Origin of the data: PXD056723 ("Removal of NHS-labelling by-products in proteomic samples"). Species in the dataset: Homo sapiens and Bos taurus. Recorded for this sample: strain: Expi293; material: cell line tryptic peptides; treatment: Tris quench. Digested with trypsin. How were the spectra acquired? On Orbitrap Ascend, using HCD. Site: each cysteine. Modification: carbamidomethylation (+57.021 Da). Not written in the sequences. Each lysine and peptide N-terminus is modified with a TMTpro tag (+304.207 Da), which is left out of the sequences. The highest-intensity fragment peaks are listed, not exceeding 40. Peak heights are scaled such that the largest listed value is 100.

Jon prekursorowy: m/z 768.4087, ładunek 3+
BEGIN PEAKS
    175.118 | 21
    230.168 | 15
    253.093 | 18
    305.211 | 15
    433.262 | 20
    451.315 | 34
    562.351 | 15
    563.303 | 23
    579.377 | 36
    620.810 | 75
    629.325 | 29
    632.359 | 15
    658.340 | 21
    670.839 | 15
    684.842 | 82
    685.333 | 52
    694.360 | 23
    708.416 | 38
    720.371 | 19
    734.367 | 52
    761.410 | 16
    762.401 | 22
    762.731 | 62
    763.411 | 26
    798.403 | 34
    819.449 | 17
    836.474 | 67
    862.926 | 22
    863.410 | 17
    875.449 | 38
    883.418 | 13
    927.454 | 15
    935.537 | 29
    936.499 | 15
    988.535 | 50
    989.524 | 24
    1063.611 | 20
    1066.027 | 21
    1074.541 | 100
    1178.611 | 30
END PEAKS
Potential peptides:
1) QAQENLHDQVQEQK (very high)
Mods: only the fixed ones | Calculated mass: 2302.2163 Da | Precursor mass error: -5.2 ppm | Explained intensity: 71% | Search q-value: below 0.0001
Annotated peaks:
  684.842 b9^2+
  620.810 b8^2+
  836.474 y4
  762.731 parent-NH3^3+
  734.367 b10^2+
  988.535 b6
  708.416 y3
  875.449 b5
  579.377 y2
  451.315 y1
  798.403 b11^2+
  1178.611 y7
  935.537 y5
  763.411 y10-NH3^2+
  563.303 b7^2+
  762.401 parent-H2O^3+
  862.926 b12^2+
  658.340 y8^2+
  433.262 b1
  1063.611 y6
  253.093 internal HD
  819.449 y4-NH3
  761.410 b4
  305.211 whole tag
  632.359 b3
  927.454 y13-NH3^2+
  562.351 y2-NH3